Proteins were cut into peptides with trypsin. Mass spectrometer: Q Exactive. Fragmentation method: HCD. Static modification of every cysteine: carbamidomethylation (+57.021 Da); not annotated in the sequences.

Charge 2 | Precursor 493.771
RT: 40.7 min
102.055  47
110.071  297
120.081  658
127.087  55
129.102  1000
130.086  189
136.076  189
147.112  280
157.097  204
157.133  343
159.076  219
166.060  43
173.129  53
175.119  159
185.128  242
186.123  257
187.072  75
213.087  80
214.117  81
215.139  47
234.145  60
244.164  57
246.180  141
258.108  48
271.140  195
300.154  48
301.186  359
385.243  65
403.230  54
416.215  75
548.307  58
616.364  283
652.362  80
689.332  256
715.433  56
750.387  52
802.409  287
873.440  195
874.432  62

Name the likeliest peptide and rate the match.
IALCIDGPK
Conf.: secure, 99%

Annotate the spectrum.
129.102 y(1)-18, 130.086 y(1)-17, 147.112 y(1), 157.133 a(2), 185.128 b(2), 244.164 y(2), 301.186 y(3), 416.215 y(4), 689.332 y(6), 802.409 y(7), 873.440 y(8)

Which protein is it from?
FAST kinase domain-containing protein 3, mitochondrial (FASTKD3, Q14CZ7), residues 591 to 599.